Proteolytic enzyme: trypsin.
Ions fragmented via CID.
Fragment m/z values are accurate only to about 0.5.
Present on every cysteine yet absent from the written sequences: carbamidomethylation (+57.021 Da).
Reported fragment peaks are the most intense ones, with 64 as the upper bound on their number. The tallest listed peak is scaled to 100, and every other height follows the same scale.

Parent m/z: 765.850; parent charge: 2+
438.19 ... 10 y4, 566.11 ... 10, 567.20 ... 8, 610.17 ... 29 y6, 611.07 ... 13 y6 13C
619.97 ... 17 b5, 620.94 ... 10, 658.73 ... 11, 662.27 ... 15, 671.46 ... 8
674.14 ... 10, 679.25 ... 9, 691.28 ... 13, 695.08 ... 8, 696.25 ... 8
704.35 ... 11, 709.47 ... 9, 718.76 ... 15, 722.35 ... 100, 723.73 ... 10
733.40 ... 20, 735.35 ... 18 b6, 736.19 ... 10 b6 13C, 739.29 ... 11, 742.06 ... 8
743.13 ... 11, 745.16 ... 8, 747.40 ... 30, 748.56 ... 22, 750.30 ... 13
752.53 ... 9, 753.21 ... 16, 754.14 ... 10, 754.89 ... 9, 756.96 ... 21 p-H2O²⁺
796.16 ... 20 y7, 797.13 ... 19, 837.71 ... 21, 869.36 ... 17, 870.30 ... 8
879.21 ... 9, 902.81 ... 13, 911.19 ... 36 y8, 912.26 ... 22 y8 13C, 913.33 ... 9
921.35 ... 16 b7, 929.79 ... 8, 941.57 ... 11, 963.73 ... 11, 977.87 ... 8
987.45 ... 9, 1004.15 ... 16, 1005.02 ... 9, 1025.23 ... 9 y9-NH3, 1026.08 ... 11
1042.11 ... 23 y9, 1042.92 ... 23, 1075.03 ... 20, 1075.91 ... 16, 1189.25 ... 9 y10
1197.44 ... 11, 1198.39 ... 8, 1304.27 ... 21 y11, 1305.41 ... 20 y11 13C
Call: ILDFMDWGDYGAK [near certain, 99%]
Mods: none | Calculated mass: 1529.6861 Da | Intensity explained: 30% | Neutral mass: 1529.685 Da